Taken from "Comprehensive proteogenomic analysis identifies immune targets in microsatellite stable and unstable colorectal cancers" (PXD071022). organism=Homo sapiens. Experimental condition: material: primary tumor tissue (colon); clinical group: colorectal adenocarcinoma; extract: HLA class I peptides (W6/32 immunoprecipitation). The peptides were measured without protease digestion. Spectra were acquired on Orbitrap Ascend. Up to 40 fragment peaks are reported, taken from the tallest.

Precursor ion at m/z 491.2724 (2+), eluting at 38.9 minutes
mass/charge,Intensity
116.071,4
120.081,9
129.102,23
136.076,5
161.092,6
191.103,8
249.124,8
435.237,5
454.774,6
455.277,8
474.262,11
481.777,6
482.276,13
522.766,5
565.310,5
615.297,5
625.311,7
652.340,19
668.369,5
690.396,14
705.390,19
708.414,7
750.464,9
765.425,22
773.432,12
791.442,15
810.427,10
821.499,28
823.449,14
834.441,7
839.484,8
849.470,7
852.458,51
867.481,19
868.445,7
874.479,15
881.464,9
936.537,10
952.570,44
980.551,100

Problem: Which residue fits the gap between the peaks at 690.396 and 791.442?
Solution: Between the peaks lies a gap of 101.046, matching threonine (T), for which the residue mass is 101.048.

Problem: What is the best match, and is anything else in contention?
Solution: LPRPPETTA - 99%

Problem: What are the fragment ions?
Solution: 191.103 y2, 482.276 prec-H2O++, 615.297 y6, 690.396 b6, 773.432 b7-H2O, 791.442 b7, 868.445 y8, 874.479 b8-H2O

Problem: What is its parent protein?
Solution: SH2B adapter protein 2 (SH2B2, O14492), residues 342 to 350.

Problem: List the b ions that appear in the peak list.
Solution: b6 and b7.

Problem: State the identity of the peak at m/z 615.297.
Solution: That's y6 at m/z 615.297, in other words the last 6 residues (PPETTA), charge 1+.